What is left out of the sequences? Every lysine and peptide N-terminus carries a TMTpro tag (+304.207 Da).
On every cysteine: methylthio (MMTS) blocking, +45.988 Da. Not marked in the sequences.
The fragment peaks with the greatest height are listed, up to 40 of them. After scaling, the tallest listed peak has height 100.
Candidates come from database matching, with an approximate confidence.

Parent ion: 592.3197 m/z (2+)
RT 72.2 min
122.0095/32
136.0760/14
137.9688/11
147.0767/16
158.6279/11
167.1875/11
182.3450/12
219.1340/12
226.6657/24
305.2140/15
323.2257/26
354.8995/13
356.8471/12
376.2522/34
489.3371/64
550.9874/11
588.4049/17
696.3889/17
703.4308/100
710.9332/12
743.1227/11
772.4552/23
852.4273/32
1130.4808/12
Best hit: AIVDCIIS
Confidence: 0.99
Competing matches: -
Modifications: only the fixed ones; Monoisotopic mass: 1182.6313 Da; Mass error: -5.5 ppm; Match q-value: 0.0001; Neutral mass: 1182.625 Da
Peak labels: y2 (219.1340) | b1 (376.2522) | b2 (489.3371) | b3 (588.4049) | b4 (703.4308) | b5 (852.4273) | whole tag (305.2140)

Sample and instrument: The sample was obtained from Homo sapiens. Digestion protease: trypsin. Spectra were recorded on Orbitrap Exploris 480 using HCD fragmentation.